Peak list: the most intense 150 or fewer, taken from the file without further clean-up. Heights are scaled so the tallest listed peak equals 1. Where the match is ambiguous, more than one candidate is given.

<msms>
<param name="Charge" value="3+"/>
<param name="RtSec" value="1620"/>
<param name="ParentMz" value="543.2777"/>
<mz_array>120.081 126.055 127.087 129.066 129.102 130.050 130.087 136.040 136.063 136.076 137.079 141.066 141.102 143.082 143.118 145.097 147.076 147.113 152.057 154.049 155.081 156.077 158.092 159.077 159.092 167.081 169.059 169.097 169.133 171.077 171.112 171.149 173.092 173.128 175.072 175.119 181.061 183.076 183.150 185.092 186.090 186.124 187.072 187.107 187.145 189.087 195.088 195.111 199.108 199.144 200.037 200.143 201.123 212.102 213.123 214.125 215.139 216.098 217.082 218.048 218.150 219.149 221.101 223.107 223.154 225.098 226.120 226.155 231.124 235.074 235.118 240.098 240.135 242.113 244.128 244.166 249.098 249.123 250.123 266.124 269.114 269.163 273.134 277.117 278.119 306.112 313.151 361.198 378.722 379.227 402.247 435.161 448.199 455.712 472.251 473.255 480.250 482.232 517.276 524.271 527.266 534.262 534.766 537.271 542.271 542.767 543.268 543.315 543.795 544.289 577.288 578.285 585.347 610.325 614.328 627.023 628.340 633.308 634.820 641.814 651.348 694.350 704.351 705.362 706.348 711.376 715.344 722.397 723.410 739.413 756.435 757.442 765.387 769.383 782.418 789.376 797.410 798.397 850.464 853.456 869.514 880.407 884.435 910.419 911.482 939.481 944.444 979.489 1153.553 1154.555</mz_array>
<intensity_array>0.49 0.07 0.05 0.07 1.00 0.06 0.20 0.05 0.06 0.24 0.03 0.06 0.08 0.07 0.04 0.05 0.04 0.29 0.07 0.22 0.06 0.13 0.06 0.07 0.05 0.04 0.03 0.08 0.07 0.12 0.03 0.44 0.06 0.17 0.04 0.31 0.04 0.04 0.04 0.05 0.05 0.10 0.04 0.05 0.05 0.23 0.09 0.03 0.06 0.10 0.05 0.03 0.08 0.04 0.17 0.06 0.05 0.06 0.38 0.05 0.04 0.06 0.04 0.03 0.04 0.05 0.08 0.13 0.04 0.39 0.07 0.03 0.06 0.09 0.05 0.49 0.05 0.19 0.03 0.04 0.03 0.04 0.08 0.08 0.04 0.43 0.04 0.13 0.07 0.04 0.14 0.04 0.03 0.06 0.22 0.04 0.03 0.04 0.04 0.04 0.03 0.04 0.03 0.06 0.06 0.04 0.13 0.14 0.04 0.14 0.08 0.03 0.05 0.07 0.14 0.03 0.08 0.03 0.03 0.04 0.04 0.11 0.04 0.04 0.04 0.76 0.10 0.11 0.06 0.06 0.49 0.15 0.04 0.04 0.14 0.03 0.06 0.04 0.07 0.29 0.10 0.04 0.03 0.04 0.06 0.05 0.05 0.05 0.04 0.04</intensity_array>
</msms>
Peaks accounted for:
* 120.081 = imm(F)
* 129.102 = y(1)-H2O
* 130.087 = y(1)-NH3
* 147.113 = y(1)
* 171.149 = a(2)
* 199.144 = b(2)
* 226.155 = y(2)-H2O
* 244.166 = y(2)
* 537.271 = parent-H2O(3+)
* 577.288 = y(10)(2+)
* 585.347 = y(5)
* 641.814 = y(11)(2+)
* 715.344 = y(12)(2+)
* 722.397 = y(6)
* 850.464 = y(7)
Peptide candidates:
  VVFESSEQHRNAPK	0.99
Mods: none
Mass error: -0.1 ppm
Measured neutral mass: 1626.811 Da
Stretches of unproven order: S5-E7, R10-A12

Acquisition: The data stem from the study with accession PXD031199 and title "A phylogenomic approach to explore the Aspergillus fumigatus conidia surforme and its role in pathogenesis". The sample: material: conidial surface peptides (trypsin shaving); medium: potato dextrose agar. Protein digestion was performed with trypsin. The instrument was Q Exactive HF.